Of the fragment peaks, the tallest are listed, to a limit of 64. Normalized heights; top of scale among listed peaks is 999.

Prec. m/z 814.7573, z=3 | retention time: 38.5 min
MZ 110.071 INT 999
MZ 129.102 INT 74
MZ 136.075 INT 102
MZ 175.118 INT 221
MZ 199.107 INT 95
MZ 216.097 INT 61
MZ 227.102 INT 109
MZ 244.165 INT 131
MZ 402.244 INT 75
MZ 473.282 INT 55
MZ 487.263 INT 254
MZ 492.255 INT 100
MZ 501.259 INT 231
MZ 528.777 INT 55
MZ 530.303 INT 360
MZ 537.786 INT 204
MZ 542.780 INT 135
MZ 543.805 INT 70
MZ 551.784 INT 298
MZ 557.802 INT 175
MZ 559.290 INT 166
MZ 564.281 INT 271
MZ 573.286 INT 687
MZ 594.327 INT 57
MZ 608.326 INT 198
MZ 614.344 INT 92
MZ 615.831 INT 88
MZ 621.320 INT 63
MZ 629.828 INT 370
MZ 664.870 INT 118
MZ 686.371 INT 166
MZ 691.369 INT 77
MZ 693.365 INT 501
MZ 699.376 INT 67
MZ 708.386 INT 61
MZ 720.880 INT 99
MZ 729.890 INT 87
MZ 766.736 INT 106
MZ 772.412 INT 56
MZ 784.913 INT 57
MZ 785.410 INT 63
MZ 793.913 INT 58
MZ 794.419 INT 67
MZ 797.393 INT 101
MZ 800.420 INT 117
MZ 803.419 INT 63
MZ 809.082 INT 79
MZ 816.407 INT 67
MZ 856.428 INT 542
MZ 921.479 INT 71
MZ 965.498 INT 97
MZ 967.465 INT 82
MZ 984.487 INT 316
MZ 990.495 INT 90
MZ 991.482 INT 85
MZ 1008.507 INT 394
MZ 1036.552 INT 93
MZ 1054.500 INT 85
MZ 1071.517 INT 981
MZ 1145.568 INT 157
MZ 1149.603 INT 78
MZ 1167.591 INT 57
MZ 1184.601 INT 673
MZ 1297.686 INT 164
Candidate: [+43.0058]-TPEPRPSLSHLLSQYYGAGVAR (confidence 0.99)
Modified residues: carbamylation on the N-terminus
Chemical formula: C108H168N32O33
Bond coverage: 14 of 21
Organism: Homo sapiens
Residues whose order the peaks leave open: P2-E3, P4-L8, G19-A21
Ions assigned: immonium H = 110.071, y10 = 1071.517, b10++ = 573.286, y11 = 1184.601, y8 = 856.428, y7 = 693.365, b9 = 1008.507, b11++ = 629.828, y6 = 530.303, y9 = 984.487, b10-H2O++ = 564.281, y1 = 175.118, b12++ = 686.371, y12 = 1297.686, b10 = 1145.568, internal-PE = 227.102, y21+++ = 766.736, immonium Y = 136.075, b13-H2O++ = 720.880, internal-PE-CO = 199.107, y19++ = 1036.552, b9-H2O = 990.495, b13++ = 729.890, b9-NH3 = 991.482, y10-NH3 = 1054.500, y9-NH3 = 967.465, p-NH3+++ = 809.082, y21++ = 1149.603, y19+++ = 691.369, y4 = 402.244, b8 = 921.479, b14++ isotope = 794.419, b11-NH3++ = 621.320, b14-H2O++ isotope = 785.410, internal-SQ = 216.097, b14++ = 793.913, b14-H2O++ = 784.913, y5 = 473.282

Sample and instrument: Species sampled: Homo sapiens. MS2 fragmentation method: HCD.